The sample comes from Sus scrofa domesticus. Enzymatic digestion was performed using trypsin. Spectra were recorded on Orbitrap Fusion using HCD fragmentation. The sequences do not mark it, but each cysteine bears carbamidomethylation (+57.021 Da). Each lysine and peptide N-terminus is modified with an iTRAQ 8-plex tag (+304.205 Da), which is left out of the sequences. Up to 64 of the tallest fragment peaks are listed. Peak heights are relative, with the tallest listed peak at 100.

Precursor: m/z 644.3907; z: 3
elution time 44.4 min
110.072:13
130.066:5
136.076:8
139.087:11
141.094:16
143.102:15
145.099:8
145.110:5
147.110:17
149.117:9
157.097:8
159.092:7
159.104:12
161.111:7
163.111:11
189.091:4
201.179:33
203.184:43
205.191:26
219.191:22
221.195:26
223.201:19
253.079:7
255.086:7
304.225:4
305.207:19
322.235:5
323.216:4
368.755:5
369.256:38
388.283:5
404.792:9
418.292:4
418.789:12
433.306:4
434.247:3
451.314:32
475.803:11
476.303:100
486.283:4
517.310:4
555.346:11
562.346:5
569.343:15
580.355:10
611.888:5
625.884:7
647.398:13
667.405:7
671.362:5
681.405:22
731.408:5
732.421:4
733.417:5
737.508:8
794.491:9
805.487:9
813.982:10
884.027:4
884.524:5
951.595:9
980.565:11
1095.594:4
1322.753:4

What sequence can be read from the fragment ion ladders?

The neutral mass calculated from the precursor m/z 644.3907 and charge 3+ is 1930.150 Da.

The y ions, taken from the C-terminus, build up from water plus a proton (19.018):
y1 451.314: +432.296 = K(+304.21)
y2 580.355: +129.041 = E
y3 681.405: +101.050 = T
y4 794.491: +113.086 = L/I
y5 980.565: +186.074 = W
y6 1095.594: +115.029 = D
Gap between the last y ion and the whole peptide (MH+): 835.56 = maybe K(+304.21) + V, after taking off the terminal +304.21; order not shown

The b ions, taken from the N-terminus, build up from a proton (1.007):
b1 737.508: +736.501 = K(+304.21) with the terminal +304.21
b3 951.595: +214.087 = maybe D + V; order not shown

Joining the ladders at b 737.508 and y 1095.594: 99.06 = V

Sequence matched: KVDWLTEK (theoretical mass 1930.166 Da). Caveat: nothing in these steps tells L from I.

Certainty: 0.99
Peak assignments: 476.303 (b3++), 369.256 (b1++), 451.314 (y1+), 681.405 (y3+), 305.207 (cleaved tag), 569.343 (b4++), 418.789 (b2++), 980.565 (y5+), 580.355 (y2+), 951.595 (b3+), 794.491 (y4+), 737.508 (b1+), 625.884 (b5++), 159.092 (imm(W)), 667.405 (b6-H2O++), 562.346 (y2-H2O+), 732.421 (b7-NH3++), 433.306 (y1-H2O+), 1095.594 (y6+)